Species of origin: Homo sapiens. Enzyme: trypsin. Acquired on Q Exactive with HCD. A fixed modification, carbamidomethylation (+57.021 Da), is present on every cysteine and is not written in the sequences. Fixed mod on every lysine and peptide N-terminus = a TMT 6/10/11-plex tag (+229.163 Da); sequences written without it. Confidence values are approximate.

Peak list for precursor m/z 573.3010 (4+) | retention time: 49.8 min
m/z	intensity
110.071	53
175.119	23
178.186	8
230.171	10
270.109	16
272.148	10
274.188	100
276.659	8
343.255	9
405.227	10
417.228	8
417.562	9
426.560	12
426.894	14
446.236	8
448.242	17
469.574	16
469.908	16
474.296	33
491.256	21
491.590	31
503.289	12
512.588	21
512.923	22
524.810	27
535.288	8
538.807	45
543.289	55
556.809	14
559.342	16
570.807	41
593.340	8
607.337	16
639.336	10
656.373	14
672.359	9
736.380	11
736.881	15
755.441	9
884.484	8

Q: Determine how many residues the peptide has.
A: Residue count: 19.

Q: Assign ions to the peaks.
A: 110.071 [immonium H] | 175.119 [y1] | 230.171 [tag ion] | 270.109 [PGD internal] | 272.148 [y5++] | 274.188 [y2] | 426.560 [b10+++] | 426.894 [b10+++ 13C] | 446.236 [y4] | 469.574 [b11+++] | 469.908 [b11+++ 13C] | 512.588 [b12+++] | 512.923 [b12+++ 13C] | 535.288 [b8++] | 543.289 [y5] | 570.807 [b9++] | 639.336 [b10++] | 656.373 [y6] | 755.441 [y7] | 884.484 [y8]

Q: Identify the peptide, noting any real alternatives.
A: M(+15.99)RVPEGPGAHEEVLPGDVR, probability 0.99